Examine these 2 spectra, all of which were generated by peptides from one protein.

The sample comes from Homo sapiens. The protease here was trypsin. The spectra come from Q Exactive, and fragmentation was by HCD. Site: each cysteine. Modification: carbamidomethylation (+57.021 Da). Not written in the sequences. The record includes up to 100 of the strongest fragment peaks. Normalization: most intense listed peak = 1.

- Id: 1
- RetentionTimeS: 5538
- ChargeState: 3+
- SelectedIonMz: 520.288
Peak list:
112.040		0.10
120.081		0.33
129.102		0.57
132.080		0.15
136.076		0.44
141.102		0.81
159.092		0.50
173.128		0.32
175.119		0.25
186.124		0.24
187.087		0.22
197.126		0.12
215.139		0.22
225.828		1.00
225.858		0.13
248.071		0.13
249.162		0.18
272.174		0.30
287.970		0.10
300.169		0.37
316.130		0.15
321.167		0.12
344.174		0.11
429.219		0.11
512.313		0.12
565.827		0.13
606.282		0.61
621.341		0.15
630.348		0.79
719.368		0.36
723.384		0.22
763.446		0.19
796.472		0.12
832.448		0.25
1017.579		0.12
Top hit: LWEIGKIIGGMWR
Confidence: 99%
Next best: -
Assigned peaks: 159.092: imm. W, 175.119: y1, 186.124: GK internal, 272.174: a2, 300.169: b2, 316.130: WE internal, 344.174: y2-NH3, 429.219: b3, 565.827: y10 2+, 606.282: y5, 621.341: y11-H2O 2+, 630.348: y11 2+, 719.368: y6, 723.384: y12 2+, 832.448: y7, 1017.579: y9

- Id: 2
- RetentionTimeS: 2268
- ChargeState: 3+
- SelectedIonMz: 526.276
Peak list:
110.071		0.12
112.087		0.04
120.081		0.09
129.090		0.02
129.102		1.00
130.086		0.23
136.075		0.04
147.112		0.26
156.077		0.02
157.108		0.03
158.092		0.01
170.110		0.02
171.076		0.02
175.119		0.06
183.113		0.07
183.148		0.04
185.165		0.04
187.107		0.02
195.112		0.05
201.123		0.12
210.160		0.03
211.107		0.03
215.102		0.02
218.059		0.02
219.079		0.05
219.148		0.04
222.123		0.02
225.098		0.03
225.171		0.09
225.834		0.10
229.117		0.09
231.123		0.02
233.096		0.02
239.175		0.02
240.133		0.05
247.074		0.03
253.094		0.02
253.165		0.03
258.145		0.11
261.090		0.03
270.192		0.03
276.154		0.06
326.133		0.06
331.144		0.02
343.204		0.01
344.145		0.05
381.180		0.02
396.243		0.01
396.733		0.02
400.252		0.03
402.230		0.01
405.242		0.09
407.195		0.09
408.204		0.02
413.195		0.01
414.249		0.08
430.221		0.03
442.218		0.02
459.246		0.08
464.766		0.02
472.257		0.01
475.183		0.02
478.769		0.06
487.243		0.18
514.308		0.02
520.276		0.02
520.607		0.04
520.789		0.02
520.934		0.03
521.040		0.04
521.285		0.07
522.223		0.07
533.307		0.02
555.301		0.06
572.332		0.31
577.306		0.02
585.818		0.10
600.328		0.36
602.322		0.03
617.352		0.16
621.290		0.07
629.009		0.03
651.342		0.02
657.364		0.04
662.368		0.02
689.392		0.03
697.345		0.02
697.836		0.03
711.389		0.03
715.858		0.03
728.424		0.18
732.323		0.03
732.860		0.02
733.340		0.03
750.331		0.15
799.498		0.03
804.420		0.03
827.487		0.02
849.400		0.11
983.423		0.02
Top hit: RLCGLKVEVDMEK
Confidence: 99%
Next best: -
Assigned peaks: 112.087: imm. R-NH3, 129.102: y1-H2O, 130.086: y1-NH3, 147.112: y1, 253.165: b2-NH3, 258.145: y2-H2O, 270.192: b2, 276.154: y2, 326.133: EVD-H2O internal, 331.144: LCG internal, 344.145: EVD internal, 402.230: a3, 405.242: b7-H2O 2+, 407.195: y3, 413.195: b3-NH3, 414.249: b7 2+, 430.221: b3, 459.246: a4, 475.183: EVDM internal, 478.769: b8 2+, 487.243: b4, 520.276: p-H2O 3+, 522.223: y4, 572.332: a5, 577.306: b10-NH3 2+, 585.818: b10 2+, 600.328: b5, 621.290: y5, 651.342: b11 2+, 711.389: b6-NH3, 715.858: b12 2+, 728.424: b6, 732.323: y6-H2O, 750.331: y6, 799.498: a7, 827.487: b7, 849.400: y7

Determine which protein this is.
SWI/SNF-related matrix-associated actin-dependent regulator of chromatin subfamily E member 1 (SMARCE1, Q969G3).

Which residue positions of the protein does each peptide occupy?
LWEIGKIIGGMWR (93-105), RLCGLKVEVDMEK (272-284).

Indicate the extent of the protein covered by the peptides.
That is 26 of 411 residues, so 6%.